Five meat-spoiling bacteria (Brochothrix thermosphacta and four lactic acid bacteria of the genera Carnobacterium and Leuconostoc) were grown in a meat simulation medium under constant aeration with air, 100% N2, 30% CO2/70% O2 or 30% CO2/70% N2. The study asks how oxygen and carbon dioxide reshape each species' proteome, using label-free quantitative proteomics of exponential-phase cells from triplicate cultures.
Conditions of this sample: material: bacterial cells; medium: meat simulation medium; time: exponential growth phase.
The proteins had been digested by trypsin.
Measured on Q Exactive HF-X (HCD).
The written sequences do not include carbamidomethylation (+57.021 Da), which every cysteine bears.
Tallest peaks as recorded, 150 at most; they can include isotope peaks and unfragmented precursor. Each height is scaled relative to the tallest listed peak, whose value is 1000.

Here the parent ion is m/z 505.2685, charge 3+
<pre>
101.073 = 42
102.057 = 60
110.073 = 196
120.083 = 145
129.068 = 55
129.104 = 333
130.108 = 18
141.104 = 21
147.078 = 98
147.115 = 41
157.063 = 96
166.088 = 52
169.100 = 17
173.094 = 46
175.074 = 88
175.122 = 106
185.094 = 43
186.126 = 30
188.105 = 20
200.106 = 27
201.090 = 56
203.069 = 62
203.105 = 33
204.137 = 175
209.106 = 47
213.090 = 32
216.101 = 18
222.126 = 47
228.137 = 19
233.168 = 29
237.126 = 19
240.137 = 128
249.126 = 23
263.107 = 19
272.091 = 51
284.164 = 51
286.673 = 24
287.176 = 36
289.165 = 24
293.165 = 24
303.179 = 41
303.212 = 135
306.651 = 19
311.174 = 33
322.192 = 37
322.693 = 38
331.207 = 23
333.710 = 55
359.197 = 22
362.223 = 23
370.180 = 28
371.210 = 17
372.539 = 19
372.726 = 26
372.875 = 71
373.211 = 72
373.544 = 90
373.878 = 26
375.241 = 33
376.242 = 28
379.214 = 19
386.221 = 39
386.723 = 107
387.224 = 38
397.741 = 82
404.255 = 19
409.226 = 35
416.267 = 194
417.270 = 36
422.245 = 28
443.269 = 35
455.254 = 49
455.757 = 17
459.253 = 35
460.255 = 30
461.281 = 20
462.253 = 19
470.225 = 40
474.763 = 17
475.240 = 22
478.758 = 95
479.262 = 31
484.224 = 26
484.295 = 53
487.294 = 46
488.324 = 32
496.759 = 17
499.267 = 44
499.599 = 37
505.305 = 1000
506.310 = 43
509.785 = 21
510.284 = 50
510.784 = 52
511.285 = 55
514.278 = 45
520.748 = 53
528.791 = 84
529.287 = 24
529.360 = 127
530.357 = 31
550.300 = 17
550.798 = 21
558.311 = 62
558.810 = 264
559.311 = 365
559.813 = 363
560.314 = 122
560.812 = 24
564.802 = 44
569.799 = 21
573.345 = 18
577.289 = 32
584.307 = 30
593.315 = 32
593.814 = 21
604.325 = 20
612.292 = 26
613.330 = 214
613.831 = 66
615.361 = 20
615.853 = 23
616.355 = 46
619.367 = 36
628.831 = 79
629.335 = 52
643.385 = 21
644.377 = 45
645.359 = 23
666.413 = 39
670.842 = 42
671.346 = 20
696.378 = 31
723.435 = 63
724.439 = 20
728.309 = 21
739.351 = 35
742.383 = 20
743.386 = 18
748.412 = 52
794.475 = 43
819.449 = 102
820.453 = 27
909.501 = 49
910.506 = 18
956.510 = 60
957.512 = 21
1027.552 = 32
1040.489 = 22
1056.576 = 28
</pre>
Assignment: EKAEFDAGHILGAR (0.99)
Modifications: none
Mass error: +10.0 ppm
Explained intensity: 21%
Bonds covered: 11 of 13
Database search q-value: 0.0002
Protein: Rhodanese-like domain-containing protein (RAK27_06245, A0AAW9JP61)
Taxon: Carnobacterium maltaromaticum
Order not shown by the fragments: H9-I10, G12-A13
Fragment annotation: a1 102.057 | imm H 110.073 | imm F 120.083 | y1 175.122 | b2-H2O 240.137 | y3 303.179 | b3-H2O 311.174 | y6++ 333.710 | y7++ 362.223 | int. AGHI 379.214 | y8++ 397.741 | y4 416.267 | y4 M+1 417.270 | y9++ 455.254 | y9++ M+1 455.757 | y13+++ 462.253 | b9-H2O++ 484.224 | prec-H2O+++ 499.267 | prec-H2O+++ M+1 499.599 | y10++ 528.791 | y11-H2O++ 584.307 | y11++ 593.315 | y11++ M+1 593.814 | y12++ 628.831 | y12++ M+1 629.335 | y6 666.413 | y7 723.435 | y7 M+1 724.439 | y8 794.475 | y9 909.501 | y9 M+1 910.506 | y10 1056.576
Likely interfering peptide: SSDPTAHAEMSLIR (3+, m/z 505.59): b2 175.074 | y4 488.324 | y5 619.367 | y6 748.412 | y7 819.449 | y8 956.510 | y9 1027.552